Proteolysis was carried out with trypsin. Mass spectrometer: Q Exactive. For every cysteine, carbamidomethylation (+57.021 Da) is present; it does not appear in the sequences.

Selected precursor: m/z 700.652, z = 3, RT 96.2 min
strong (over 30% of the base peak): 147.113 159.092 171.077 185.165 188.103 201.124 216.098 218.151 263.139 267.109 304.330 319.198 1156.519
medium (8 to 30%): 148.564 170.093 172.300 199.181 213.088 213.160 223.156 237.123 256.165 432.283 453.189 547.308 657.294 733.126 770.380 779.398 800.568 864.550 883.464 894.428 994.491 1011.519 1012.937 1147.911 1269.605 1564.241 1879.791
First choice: NTYWEHIFDDTMDLTAK (high)
Mods: none
Formula: C94H134N22O31S
Matched intensity: 54%
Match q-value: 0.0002
Annotated peaks: 188.103: a_2, 1156.519: y_10, 147.113: y_1, 216.098: b_2, 159.092: imm. W, 201.124: y_2-NH3, 319.198: y_3, 218.151: y_2, 267.109: internal-EH, 894.428: y_8, 432.283: y_4, 1269.605: y_11, 547.308: y_5, 779.398: y_7, 453.189: internal-WEH